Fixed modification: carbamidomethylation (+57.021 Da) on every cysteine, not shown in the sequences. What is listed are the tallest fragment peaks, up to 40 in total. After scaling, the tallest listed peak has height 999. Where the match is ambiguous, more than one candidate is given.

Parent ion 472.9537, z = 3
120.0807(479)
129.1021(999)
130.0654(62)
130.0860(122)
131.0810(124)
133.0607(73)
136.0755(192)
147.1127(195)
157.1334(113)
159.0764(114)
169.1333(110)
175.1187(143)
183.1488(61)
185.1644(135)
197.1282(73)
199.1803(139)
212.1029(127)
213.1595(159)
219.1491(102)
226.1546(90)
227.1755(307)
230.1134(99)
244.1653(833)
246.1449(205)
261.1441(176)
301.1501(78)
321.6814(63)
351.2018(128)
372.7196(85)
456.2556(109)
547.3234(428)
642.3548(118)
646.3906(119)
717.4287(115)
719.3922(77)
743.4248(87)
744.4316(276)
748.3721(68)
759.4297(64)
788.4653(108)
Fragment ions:
- 147.1127: y1 +K
- 719.3922: y6
- 129.1021: y1-H2O
- 130.0860: y1-NH3
- 351.2018: y6-H2O(2+)
- 456.2556: b8-NH3(2+)
- 219.1491: a2
- 120.0807: immonium F
ID: FVKPILDDLKTK
Conf.: weak, 60%
Neutral mass: 1415.839 Da
Further peaks fit a co-eluting peptide: ASAAVPVFGK (2+), giving b2 159.0764, b3 230.1134, b4 301.1501, y5 547.3234, y6 646.3906, y7 717.4287, y8 788.4653

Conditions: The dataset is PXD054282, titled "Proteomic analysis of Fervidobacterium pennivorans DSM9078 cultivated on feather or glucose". The sample under study is from Fervidobacterium pennivorans DSM 9078. Sample details: strain: DSM 9078; genome: CP003260. enzyme=trypsin. Spectra were acquired on Orbitrap Exploris 480.